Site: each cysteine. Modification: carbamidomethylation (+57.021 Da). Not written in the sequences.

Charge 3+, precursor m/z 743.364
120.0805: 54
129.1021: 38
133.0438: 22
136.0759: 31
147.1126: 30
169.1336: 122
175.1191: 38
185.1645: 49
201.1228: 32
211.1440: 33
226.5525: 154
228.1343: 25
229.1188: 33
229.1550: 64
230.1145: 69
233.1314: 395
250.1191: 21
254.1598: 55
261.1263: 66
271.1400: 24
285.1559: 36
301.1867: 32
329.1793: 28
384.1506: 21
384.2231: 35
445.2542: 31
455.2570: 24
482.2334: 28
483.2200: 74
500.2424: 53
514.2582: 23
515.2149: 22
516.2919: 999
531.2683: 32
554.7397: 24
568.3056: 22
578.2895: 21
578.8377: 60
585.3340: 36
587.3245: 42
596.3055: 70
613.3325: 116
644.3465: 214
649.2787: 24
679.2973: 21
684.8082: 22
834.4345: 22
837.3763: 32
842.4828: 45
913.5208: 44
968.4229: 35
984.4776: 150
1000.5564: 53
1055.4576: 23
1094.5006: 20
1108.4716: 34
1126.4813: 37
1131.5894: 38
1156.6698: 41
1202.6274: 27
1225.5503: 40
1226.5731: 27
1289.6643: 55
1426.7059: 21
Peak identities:
y1 175.1191
y5 445.2542
y6 516.2919
y7 587.3245
y8 644.3465
y10 842.4828
y11 913.5208
y12 1000.5564
y13 1131.5894
y14 1202.6274
y15 1289.6643
y16 1426.7059
y21^2 984.4776
b2 261.1263
b12-18^2 649.2787
b13-18^2 684.8082
a2 233.1314
VE-28 internal 201.1228
IP internal 211.1440
VGA internal 228.1343
VE internal 229.1188
GAAA internal 271.1400
AAAA internal 285.1559
Candidate: M(+15.99)IPVESEHSAMSAVVGAAAAGAR 99%
Modified residues: oxidation on M1 | Bonds covered: 13 of 22 | Protein: Pyruvate synthase subunit PorA (porA, A0ABX5QS07) | Organism: Fervidobacterium changbaicum | Termini: one end was not made by the enzyme

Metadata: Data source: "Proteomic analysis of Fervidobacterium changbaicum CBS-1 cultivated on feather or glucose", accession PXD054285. Derived from Fervidobacterium changbaicum. Recorded for this sample: strain: CBS-1; genome: CP026721. The protein sample was treated with trypsin for digestion. Spectra were acquired on Orbitrap Exploris 480.